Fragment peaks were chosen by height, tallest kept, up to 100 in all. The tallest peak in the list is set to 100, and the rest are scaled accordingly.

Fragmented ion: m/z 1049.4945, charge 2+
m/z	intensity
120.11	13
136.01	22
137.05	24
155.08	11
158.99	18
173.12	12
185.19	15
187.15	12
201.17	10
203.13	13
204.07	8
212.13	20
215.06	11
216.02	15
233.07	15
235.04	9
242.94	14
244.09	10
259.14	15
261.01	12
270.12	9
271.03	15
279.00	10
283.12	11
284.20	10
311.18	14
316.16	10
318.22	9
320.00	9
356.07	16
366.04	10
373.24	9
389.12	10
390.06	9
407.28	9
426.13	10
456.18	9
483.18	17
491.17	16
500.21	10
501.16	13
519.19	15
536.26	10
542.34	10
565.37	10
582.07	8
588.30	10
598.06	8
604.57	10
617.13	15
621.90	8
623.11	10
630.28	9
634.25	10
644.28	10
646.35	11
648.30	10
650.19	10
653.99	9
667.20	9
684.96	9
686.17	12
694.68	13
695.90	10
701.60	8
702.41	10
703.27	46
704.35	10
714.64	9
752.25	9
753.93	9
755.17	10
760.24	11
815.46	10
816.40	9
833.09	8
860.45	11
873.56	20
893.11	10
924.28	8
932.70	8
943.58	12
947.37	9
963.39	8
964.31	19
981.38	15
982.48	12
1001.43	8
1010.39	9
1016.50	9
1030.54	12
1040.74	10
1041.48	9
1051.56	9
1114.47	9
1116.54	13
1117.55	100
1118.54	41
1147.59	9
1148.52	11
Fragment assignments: y1 (155.08), y2 (212.13), y3 (311.18), y4 (426.13), y5 (483.18), y6 (646.35), y7 (703.27), y8 (816.40), y9 (873.56), y11 (1117.55), b4 (259.14), b5 (373.24), b6 (536.26), b7 (667.20), b10 (981.38), y1-H2O (137.05), b5-NH3 (356.07), b6-NH3 (519.19), b7-NH3 (650.19), b10-H2O (963.39), b10-NH3 (964.31), precursor-H2O++ (1040.74), F immonium (120.11), Y immonium (136.01), y7 13C (704.35), y11 13C (1118.54)
Possible sequences: {"GGGSNYMSNLPFGLGYGDVGK[Label:13C(6)15N(2)]": "99%"}
PTMs: a heavy SILAC label on K21; Calculated mass: 2096.9717 Da; Backbone bonds with an ion: 14 of 20; Species: Saccharomyces cerevisiae; Precursor neutral mass: 2096.974 Da; Residues the ladder does not order: G1-S4, S8-L10, P11-F12

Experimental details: Taxonomy: Saccharomyces cerevisiae. Digestion was done with trypsin. Instrument: Orbitrap Fusion, HCD. Fragment m/z values are accurate only to about 0.5.